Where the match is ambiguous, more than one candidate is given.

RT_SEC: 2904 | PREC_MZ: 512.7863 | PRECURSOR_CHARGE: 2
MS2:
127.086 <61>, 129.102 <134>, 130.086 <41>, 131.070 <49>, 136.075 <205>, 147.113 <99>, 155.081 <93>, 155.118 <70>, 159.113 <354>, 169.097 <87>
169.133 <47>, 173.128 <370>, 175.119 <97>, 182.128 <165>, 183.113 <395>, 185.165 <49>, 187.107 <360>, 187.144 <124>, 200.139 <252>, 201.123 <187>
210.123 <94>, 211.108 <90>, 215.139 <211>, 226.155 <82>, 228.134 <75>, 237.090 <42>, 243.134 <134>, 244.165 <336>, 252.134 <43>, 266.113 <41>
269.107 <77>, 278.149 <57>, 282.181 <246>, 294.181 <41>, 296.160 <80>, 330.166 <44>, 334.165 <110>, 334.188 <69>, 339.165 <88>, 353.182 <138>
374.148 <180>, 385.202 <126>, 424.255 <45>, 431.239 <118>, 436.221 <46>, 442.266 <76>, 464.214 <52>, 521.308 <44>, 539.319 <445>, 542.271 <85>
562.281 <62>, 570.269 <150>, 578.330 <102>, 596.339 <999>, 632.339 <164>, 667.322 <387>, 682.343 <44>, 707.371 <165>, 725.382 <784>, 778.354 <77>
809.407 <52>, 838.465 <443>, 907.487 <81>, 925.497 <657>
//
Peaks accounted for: 127.086 (GP-CO internal) | 129.102 (y1-H2O) | 130.086 (y1-NH3) | 147.113 (y1) | 155.081 (GP internal) | 159.113 (a2) | 169.097 (b2-H2O) | 173.128 (SL-CO internal) | 183.113 (SL-H2O internal) | 187.107 (b2) | 201.123 (SL internal) | 215.139 (LE-CO internal) | 226.155 (y2-H2O) | 243.134 (LE internal) | 244.165 (y2) | 252.134 (GPP internal) | 278.149 (PPT-H2O internal) | 282.181 (b3-H2O) | 296.160 (PPT internal) | 330.166 (SLE internal) | 353.182 (GPPT internal) | 424.255 (y4-H2O) | 442.266 (y4) | 521.308 (y5-H2O) | 539.319 (y5) | 578.330 (y6-H2O) | 596.339 (y6) | 707.371 (y7-H2O) | 725.382 (y7) | 838.465 (y8) | 907.487 (y9-H2O) | 925.497 (y9)
Candidate: VSLEGPPTPK
How sure: 0.99
Competing matches: -
Measured neutral mass: 1023.558 Da | Order taken from the database: P7-T8

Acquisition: organism=Marchantia polymorpha. The digest was prepared with trypsin. Note that the data were acquired on Orbitrap Exploris 480 with HCD fragmentation.